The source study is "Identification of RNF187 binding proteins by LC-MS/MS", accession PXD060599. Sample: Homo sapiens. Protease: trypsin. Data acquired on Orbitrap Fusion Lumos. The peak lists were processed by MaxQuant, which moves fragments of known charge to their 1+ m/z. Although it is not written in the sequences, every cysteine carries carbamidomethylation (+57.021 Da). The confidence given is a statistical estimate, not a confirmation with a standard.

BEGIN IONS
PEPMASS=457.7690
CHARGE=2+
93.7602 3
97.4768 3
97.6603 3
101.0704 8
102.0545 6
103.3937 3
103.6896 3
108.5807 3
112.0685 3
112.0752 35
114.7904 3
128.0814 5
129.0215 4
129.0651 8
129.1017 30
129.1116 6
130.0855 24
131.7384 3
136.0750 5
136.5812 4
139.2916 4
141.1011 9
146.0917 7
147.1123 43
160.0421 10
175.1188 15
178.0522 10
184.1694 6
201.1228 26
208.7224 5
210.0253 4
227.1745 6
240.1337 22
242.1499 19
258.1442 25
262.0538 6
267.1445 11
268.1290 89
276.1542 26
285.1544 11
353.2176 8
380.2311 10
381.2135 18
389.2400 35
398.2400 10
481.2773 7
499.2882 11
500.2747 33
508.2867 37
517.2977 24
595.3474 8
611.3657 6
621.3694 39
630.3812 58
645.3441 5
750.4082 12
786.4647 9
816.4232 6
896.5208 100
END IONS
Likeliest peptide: QK(+27.99)LQLEK
Confidence: 90%
Mods: formylation on K2 | Precursor error: +0.2 ppm | Explained intensity: 62% | Order taken from the database: none
Assigned peaks: 101.0704 -> a1 | 102.0545 -> imm E | 129.1017 -> y1-H2O | 130.0855 -> y1-NH3 | 147.1123 -> y1 | 242.1499 -> int LQ | 258.1442 -> y2-H2O | 267.1445 -> b2-H2O | 268.1290 -> b2-NH3 | 276.1542 -> y2 | 285.1544 -> b2 | 380.2311 -> b3-H2O | 381.2135 -> b3-NH3 | 389.2400 -> y3 | 398.2400 -> b3 | 499.2882 -> y4-H2O | 500.2747 -> y4-NH3 | 508.2867 -> b4-H2O | 517.2977 -> y4 | 621.3694 -> b5-H2O | 630.3812 -> y5 | 750.4082 -> b6-H2O | 786.4647 -> y6